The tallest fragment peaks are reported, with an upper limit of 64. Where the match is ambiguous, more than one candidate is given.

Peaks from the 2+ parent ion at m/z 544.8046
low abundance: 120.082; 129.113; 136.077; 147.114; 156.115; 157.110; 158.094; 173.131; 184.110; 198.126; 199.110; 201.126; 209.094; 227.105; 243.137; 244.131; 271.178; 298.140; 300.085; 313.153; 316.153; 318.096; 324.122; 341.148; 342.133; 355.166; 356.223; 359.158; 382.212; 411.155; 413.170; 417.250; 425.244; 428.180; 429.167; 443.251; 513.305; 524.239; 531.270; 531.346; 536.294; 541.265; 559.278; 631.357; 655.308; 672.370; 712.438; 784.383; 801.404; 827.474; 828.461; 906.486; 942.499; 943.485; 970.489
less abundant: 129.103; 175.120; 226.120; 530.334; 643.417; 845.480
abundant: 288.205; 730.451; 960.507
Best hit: KDN[+0.9840]SILEIR (0.99)
Modifications: deamidation on N3
Monoisotopic mass: 1087.5873 Da
Precursor error: +6.7 ppm
Intensity explained: 82%
Neutral mass: 1087.595 Da
Order taken from the database: none
Marked peaks: 129.113 is immonium R | 157.110 is y1-18 | 158.094 is y1-17 | 173.131 is internal SI-28 | 175.120 is y1 | 201.126 is internal SI | 226.120 is b2-18 | 227.105 is b2-17 | 243.137 is internal LE | 244.131 is b2 | 271.178 is y2-17 | 288.205 is y2 | 298.140 is internal N[+0.9840]SI-18 | 300.085 is internal DN[+0.9840]S-18 | 316.153 is internal N[+0.9840]SI | 318.096 is internal DN[+0.9840]S | 341.148 is b3-18 | 342.133 is b3-17 | 356.223 is internal ILE | 359.158 is b3 | 417.250 is y3 | 428.180 is b4-18 | 429.167 is b4-17 | 443.251 is internal SILE | 513.305 is y4-17 | 530.334 is y4 | 536.294 is parent-17(2+) | 541.265 is b5-18 | 559.278 is b5 | 643.417 is y5 | 712.438 is y6-18 | 730.451 is y6 | 784.383 is b7-17 | 801.404 is b7 | 827.474 is y7-18 | 845.480 is y7 | 942.499 is y8-18 | 943.485 is y8-17 | 960.507 is y8

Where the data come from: Sample from Homo sapiens. Proteolytic enzyme: trypsin. Tandem mass spectra were obtained by HCD.